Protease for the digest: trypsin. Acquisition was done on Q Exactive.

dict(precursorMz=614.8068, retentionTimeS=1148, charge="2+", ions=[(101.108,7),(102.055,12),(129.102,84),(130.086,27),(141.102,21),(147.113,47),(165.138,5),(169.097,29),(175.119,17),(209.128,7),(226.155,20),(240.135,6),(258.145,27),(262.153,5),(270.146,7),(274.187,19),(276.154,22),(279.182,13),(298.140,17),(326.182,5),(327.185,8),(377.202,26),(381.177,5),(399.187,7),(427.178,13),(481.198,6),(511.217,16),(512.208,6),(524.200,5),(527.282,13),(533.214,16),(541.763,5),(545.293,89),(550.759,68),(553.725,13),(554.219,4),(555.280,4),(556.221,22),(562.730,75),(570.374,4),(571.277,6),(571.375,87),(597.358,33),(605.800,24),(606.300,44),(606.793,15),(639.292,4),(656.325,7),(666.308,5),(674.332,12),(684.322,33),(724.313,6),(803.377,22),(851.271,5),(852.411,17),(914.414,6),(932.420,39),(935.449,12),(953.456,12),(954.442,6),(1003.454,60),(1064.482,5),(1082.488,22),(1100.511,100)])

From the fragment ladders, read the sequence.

For the precursor at m/z 614.8068 in charge state 2+, the neutral mass is 1227.599 Da.

The y ions, taken from the C-terminus, build up from water plus a proton (19.018):
y1 147.113: +128.095 = K
y2 276.154: +129.041 = E
y 545.293: +269.139 = an unassigned stretch
y 674.332: +129.039 = E
y 803.377: +129.045 = E
y 932.420: +129.043 = E
y 1003.454: +71.034 = A
y 1100.511: +97.057 = P
Mass difference, last y ion to MH+: 128.10 = K

We read the b series from the N-terminus, starting from a proton (1.007):
b2 226.155: +225.148 = perhaps K + P (order unknown)
b 555.280: +329.125 = an unassigned stretch
b 684.322: +129.042 = E
b 953.456: +269.134 = an unassigned stretch
b 1082.488: +129.032 = E
What is left from the last b ion to MH+ less water: 128.11 = K

What the steps support is KPAEEE(269.134 Da)EK; they leave the rest open.

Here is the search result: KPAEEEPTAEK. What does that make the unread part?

269.134 = PTA (calculated 269.138)
Its calculated mass is 1227.598 Da, and the precursor gives 1227.599.

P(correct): 98%
Peak identities:
1100.511  y10
545.293  y5
129.102  y1-H2O
550.759  y10++
1003.454  y9
147.113  y1
606.300  precursor-NH3++
932.420  y8
684.322  b6
169.097  int PA
130.086  y1-NH3
258.145  y2-H2O
605.800  precursor-H2O++
556.221  int PAEEE
803.377  y7
1082.488  b10
276.154  y2
141.102  int PA-CO
226.155  b2
298.140  int PAE
527.282  y5-H2O
279.182  b3-H2O
102.055  imm E
953.456  b9
674.332  y6
935.449  b9-H2O
209.128  b2-NH3
101.108  a1
399.187  int EPTA
656.325  y6-H2O
270.146  int PTA
914.414  y8-H2O
666.308  b6-H2O
1064.482  b10-H2O
555.280  b5